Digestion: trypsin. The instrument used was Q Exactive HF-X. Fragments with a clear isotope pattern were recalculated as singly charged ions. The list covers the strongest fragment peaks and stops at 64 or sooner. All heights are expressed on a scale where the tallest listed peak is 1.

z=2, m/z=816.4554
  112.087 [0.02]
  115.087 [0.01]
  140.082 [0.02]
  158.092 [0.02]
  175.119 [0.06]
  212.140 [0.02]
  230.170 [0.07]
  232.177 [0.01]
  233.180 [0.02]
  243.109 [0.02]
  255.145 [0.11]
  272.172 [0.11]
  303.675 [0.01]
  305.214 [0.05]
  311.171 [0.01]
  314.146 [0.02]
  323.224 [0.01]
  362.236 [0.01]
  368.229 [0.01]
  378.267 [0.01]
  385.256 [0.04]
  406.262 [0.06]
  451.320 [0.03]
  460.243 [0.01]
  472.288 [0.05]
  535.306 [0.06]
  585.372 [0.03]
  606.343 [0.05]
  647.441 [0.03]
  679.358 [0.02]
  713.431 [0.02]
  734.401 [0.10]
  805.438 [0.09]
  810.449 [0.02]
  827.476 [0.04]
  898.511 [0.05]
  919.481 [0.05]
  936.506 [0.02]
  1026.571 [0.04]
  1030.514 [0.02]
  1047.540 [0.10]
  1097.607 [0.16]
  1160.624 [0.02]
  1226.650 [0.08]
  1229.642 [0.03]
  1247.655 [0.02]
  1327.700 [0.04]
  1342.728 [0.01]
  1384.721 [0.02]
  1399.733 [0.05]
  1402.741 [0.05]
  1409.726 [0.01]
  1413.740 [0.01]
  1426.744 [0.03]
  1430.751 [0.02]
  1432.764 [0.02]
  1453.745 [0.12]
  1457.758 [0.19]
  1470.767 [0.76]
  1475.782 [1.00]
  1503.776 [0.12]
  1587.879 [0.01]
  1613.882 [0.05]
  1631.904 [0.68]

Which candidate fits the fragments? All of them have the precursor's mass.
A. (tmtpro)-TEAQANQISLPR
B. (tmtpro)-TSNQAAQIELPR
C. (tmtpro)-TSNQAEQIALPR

A, sequence (tmtpro)-TEAQANQISLPR.

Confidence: 99%
Fragment ions: 112.087: Imm-R-17, 158.092: y1-17, 175.119: y1, 255.145: y2-17, 272.172: y2, 305.214: tag ion, 314.146: internal QAN, 368.229: y3-17, 378.267: a1, 385.256: y3, 406.262: b1, 472.288: y4, 535.306: b2, 585.372: y5, 606.343: b3, 713.431: y6, 734.401: b4, 805.438: b5, 810.449: y7-17, 827.476: y7, 898.511: y8, 919.481: b6, 1026.571: y9, 1030.514: b7-17, 1047.540: b7, 1097.607: y10, 1160.624: b8, 1226.650: y11, 1229.642: b9-18, 1247.655: b9, 1342.728: b10-18, 1631.904: precursor